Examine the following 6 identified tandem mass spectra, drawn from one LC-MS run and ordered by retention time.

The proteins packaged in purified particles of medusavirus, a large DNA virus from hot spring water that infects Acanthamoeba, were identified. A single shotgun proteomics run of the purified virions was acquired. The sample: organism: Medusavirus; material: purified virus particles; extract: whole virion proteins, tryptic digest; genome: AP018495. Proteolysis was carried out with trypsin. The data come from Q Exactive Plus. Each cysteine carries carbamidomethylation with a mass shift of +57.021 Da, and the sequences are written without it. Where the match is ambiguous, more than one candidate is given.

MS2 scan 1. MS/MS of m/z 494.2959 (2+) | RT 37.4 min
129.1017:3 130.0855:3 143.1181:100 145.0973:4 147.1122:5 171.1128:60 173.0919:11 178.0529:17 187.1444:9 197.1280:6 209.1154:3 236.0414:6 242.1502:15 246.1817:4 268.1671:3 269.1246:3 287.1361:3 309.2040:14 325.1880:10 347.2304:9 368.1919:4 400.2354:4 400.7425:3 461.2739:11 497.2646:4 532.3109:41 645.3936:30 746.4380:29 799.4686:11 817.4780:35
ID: GLATIANTVK
Match probability: 99%
Monoisotopic mass: 986.5760 Da
Backbone bonds with an ion: 8 of 9
Residues the ladder does not order: G1-L2
Fragment ions: [(143.1181, "a(2)"), (171.1128, "b(2)"), (532.3109, "y(5)"), (817.4780, "y(8)"), (645.3936, "y(6)"), (746.4380, "y(7)"), (242.1502, "b(3)"), (173.0919, "int. AT"), (799.4686, "y(8)-H2O"), (461.2739, "y(4)"), (325.1880, "b(4)-H2O"), (347.2304, "y(3)"), (147.1122, "y(1)"), (145.0973, "int. AT-CO"), (246.1817, "y(2)"), (400.2354, "y(8)-H2O++"), (130.0855, "y(1)-NH3"), (269.1246, "int. ANT-H2O"), (287.1361, "int. ANT"), (129.1017, "y(1)-H2O")]

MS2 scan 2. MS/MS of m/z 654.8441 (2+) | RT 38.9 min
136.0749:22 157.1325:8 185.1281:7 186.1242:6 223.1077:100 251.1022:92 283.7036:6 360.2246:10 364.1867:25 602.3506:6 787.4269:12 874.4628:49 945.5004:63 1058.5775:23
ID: SYIASGQLENVK
Match probability: 99%
Monoisotopic mass: 1307.6721 Da
Backbone bonds with an ion: 6 of 11
Residues the ladder does not order: S1-Y2, G6-Q7, L8-E9, N10-K12
Fragment ions: [(223.1077, "a(2)"), (251.1022, "b(2)"), (945.5004, "y(9)"), (874.4628, "y(8)"), (364.1867, "b(3)"), (1058.5775, "y(10)"), (136.0749, "immonium Y"), (787.4269, "y(7)"), (360.2246, "y(3)"), (157.1325, "int. IA-CO"), (185.1281, "int. IA"), (602.3506, "y(5)")]

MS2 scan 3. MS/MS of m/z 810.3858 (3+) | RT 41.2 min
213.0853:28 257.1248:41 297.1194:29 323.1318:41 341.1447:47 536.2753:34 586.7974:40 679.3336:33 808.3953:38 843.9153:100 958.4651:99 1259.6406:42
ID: ETQQQQADQLSTLSQQHTMAR
Match probability: 90%
Monoisotopic mass: 2428.1401 Da
Backbone bonds with an ion: 6 of 20
Residues the ladder does not order: E1-Q6, D8-L10, S14-R21
Fragment ions: [(843.9153, "y(15)++"), (958.4651, "y(8)"), (341.1447, "b(3)-H2O"), (1259.6406, "y(11)"), (257.1248, "int. QQ"), (586.7974, "y(10)++"), (808.3953, "y(14)++"), (536.2753, "y(9)++"), (213.0853, "b(2)-H2O")]

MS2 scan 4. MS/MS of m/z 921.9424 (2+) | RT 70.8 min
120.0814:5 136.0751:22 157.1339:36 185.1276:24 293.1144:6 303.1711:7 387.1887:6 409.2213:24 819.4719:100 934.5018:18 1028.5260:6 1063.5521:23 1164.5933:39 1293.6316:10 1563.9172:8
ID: AISDYETEDPSLLSFR
Match probability: 99%
Monoisotopic mass: 1841.8683 Da
Backbone bonds with an ion: 8 of 15
Residues the ladder does not order: A1-I2, S3-D4, P10-L13, S14-R16
Fragment ions: [(819.4719, "y(7)"), (1164.5933, "y(10)"), (157.1339, "a(2)"), (185.1276, "b(2)"), (409.2213, "y(3)"), (1063.5521, "y(9)"), (136.0751, "immonium Y"), (934.5018, "y(8)"), (1293.6316, "y(11)"), (387.1887, "b(4)"), (293.1144, "int. YE"), (120.0814, "immonium F")]

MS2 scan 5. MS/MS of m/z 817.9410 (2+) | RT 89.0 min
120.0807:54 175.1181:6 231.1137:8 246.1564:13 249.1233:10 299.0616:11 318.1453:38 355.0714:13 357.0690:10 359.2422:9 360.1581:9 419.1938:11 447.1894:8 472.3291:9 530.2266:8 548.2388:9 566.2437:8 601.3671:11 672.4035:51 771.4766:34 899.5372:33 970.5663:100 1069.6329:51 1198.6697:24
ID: TSFTEVAQVAELIAR
Match probability: 99%
Monoisotopic mass: 1633.8675 Da
Backbone bonds with an ion: 11 of 14
Residues the ladder does not order: T1-T4
Fragment ions: [(970.5663, "y(9)"), (120.0807, "immonium F"), (672.4035, "y(6)"), (1069.6329, "y(10)"), (318.1453, "b(3)-H2O"), (771.4766, "y(7)"), (899.5372, "y(8)"), (1198.6697, "y(11)"), (246.1564, "y(2)"), (601.3671, "y(5)"), (419.1938, "b(4)-H2O"), (249.1233, "int. FT"), (359.2422, "y(3)"), (548.2388, "b(5)-H2O"), (472.3291, "y(4)"), (566.2437, "b(5)"), (231.1137, "int. FT-H2O"), (175.1181, "y(1)")]

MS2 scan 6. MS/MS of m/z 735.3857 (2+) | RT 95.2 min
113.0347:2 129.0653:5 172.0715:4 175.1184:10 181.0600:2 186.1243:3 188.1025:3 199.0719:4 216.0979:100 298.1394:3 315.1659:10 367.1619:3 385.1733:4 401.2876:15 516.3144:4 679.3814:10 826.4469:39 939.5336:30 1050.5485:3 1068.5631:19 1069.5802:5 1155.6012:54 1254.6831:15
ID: TNVSEIFYDLIR
Match probability: 99%
Monoisotopic mass: 1468.7562 Da
Backbone bonds with an ion: 9 of 11
Residues the ladder does not order: T1-N2
Fragment ions: [(216.0979, "b(2)"), (1155.6012, "y(9)"), (826.4469, "y(6)"), (939.5336, "y(7)"), (1068.5631, "y(8)"), (401.2876, "y(3)"), (1254.6831, "y(10)"), (175.1184, "y(1)"), (679.3814, "y(5)"), (315.1659, "b(3)"), (516.3144, "y(4)"), (199.0719, "b(2)-NH3"), (385.1733, "b(4)-NH3"), (1050.5485, "y(8)-H2O"), (188.1025, "a(2)"), (298.1394, "b(3)-NH3")]